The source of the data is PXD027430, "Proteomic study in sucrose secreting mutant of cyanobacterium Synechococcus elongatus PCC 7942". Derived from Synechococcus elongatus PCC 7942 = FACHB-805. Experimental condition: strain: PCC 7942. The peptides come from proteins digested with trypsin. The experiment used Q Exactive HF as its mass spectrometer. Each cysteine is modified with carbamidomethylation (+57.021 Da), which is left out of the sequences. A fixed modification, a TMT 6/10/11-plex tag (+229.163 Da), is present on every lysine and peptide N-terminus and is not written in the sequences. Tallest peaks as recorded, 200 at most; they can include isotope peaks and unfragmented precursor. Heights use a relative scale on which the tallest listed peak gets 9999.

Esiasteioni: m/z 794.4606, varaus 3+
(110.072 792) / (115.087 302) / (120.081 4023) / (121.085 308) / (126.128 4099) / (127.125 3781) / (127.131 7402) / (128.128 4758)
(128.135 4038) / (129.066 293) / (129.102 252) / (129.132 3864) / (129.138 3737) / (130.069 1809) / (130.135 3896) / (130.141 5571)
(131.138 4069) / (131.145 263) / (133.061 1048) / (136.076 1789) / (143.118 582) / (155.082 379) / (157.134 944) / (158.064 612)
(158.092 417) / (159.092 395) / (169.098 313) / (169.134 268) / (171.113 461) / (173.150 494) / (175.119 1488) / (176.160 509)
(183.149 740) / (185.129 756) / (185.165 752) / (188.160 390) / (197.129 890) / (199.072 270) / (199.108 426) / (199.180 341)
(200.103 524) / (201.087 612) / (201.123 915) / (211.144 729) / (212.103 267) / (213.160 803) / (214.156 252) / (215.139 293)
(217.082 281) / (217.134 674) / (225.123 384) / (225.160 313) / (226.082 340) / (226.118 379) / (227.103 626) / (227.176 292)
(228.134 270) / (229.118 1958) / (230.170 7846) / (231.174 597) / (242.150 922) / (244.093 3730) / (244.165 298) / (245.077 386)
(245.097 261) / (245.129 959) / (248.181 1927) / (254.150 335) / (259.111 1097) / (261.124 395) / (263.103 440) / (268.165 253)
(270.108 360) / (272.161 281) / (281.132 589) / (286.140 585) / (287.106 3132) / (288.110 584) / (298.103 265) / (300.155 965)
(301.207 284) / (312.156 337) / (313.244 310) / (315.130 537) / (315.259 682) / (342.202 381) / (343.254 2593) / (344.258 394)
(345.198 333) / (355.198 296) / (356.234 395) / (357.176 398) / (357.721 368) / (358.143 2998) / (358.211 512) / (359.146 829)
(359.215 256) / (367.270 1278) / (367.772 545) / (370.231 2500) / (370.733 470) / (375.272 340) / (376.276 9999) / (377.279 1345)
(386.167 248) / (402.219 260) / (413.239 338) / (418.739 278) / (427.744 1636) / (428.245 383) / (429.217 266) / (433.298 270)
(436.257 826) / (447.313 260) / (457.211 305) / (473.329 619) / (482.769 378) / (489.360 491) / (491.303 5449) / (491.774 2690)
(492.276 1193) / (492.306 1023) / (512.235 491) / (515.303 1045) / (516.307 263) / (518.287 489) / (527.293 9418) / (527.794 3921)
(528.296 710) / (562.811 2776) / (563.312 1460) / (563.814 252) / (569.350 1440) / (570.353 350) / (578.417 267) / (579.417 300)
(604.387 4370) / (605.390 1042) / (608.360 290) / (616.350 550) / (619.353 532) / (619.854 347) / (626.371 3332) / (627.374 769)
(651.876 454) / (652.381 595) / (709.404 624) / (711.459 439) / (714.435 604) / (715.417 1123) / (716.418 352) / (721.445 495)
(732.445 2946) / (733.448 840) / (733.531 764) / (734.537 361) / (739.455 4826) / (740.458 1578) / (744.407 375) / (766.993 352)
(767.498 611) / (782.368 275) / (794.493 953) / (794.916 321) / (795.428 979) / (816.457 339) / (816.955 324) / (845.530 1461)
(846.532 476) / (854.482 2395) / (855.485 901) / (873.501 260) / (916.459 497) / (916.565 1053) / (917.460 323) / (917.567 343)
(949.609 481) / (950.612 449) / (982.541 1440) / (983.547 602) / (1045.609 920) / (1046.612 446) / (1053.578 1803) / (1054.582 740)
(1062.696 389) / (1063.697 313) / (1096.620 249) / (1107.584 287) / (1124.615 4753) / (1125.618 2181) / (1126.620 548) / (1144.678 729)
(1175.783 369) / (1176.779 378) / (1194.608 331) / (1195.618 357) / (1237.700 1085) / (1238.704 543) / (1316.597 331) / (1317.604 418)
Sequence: LPEGIDQAAIVEALQLDK, probability 99%
Modifications: only the fixed ones
Formula: C101[13C]8H183N23[15N]2O33
Calculated mass: 2380.3619 Da
Mass error: -0.8 ppm
Cleavages seen: 16 of 17
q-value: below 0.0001
Source protein: 3-dehydroquinate synthase (aroB, Q5N3D4)
Protein positions: 312-329
Species: Synechococcus sp.
Stretches of unproven order: P2-E3
Ions assigned: tag reporter (126.128) | tag reporter (127.125) | tag reporter (127.131) | tag reporter (128.128) | tag reporter (128.135) | tag reporter (129.132) | tag reporter (129.138) | tag reporter (130.135) | tag reporter (130.141) | tag reporter (131.138) | tag reporter (131.145) | intact tag (230.170) | intact tag iso1 (231.174) | internal GID (286.140) | internal EGI (300.155) | internal DQA (315.130) | a1 (315.259) | internal IVE (342.202) | b1 (343.254) | b1 iso1 (344.258) | internal IDQ (357.176) | y4-H2O 2+ (357.721) | y4-NH3 2+ (358.211) | y1 (376.276) | y1 iso1 (377.279) | internal DQAA (386.167) | internal AIVE (413.239) | y2 (491.303) | y2 iso1 (492.306) | internal PEGID (512.235) | b3 (569.350) | b3 iso1 (570.353) | y3 (604.387) | y3 iso1 (605.390) | b4-H2O (608.360) | b4 (626.371) | b4 iso1 (627.374) | a5 (711.459) | y4-H2O (714.435) | y4-NH3 (715.417) | y4-NH3 iso1 (716.418) | b5-H2O (721.445) | y4 (732.445) | y4 iso1 (733.448) | b5 (739.455) | b5 iso1 (740.458) | y5 (845.530) | y5 iso1 (846.532) | b6 (854.482) | b6 iso1 (855.485) | y6 (916.565) | y6 iso1 (917.567) | b7 (982.541) | b7 iso1 (983.547) | y7 (1045.609) | y7 iso1 (1046.612) | b8 (1053.578) | b8 iso1 (1054.582) | a9 (1096.620) | b9-NH3 (1107.584) | b9 (1124.615) | b9 iso1 (1125.618) | b9 iso2 (1126.620) | y8 (1144.678) | b10 (1237.700) | b10 iso1 (1238.704)